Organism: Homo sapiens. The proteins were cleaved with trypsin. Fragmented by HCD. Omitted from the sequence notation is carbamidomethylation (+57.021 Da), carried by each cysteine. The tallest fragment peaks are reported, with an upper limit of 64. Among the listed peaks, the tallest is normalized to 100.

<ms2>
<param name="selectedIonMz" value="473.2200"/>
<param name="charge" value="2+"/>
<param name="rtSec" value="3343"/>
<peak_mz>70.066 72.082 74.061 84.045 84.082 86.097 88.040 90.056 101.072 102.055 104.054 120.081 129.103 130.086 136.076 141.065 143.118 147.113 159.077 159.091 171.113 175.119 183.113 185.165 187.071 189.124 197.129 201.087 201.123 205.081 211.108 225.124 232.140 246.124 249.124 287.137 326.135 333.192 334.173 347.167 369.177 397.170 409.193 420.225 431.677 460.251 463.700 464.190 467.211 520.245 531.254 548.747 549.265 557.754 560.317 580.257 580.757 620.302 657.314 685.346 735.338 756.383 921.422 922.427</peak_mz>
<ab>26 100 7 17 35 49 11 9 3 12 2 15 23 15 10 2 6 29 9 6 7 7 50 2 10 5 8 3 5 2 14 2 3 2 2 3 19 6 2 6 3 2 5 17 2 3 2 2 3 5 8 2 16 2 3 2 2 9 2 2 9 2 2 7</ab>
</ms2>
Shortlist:
1. [Gln->pyro-Glu]-QVDAESWK, 0.99
Modified residues: cyclisation to pyroglutamate on the N-terminus
Formula: C42H60N10O15
Monoisotopic mass: 944.4240 Da
Precursor mass error: +1.6 ppm
Protein: Threonine--tRNA ligase 1, cytoplasmic (TARS1, P26639)
Identified fragments:
m/z 72.082: imm V
m/z 84.045: a1
m/z 84.082: imm K-NH3
m/z 88.040: imm D
m/z 101.072: imm Q
m/z 102.055: imm E
m/z 129.103: y1-H2O
m/z 130.086: y1-NH3
m/z 147.113: y1
m/z 159.077: int. DA-CO
m/z 159.091: imm W
m/z 183.113: a2
m/z 187.071: int. DA
m/z 201.087: int. AE
m/z 211.108: b2
m/z 326.135: b3
m/z 333.192: y2
m/z 369.177: a4
m/z 397.170: b4
m/z 409.193: y7-NH3^2+
m/z 420.225: y3
m/z 531.254: y4-H2O
m/z 549.265: y4
m/z 620.302: y5
m/z 735.338: y6